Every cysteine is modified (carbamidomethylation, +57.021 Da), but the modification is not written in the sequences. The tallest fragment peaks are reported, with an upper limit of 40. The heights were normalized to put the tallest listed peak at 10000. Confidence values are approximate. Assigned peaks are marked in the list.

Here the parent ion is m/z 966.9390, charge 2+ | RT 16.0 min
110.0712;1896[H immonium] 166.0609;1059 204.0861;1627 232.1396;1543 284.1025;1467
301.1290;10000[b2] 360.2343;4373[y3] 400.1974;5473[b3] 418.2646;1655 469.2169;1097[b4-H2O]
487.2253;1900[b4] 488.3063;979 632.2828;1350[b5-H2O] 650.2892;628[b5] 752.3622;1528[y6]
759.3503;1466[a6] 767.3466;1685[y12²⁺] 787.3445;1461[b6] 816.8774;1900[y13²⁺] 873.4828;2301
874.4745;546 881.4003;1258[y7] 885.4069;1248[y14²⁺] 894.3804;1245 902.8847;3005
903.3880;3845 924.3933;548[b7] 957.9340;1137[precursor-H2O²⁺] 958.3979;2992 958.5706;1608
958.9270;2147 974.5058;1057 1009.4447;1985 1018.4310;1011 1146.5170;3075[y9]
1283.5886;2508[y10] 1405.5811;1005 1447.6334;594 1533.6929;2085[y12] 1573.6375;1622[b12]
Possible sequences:
- YHVSYHHQEYNDGRK [firm, 99%]
Mods: none | Chemical formula: C85H117N27O26 | Mass error: -1.5 ppm | Intensity explained: 60% | Bond coverage: 10 of 14 | Source protein: Mitogen-activated protein kinase kinase kinase 2 (MAP3K2, Q9Y2U5) | Protein positions: 268-282 | Precursor neutral mass: 1931.863 Da | Residues whose order the peaks leave open: Y10-D12, G13-K15

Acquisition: The sample was obtained from Homo sapiens. The sample: run type: fraction series; strain: MHCC97H; material: cells; health: hepatocellular carcinoma; method: Q Exactive, data-dependent LC-MS/MS. Precursors were fragmented using HCD.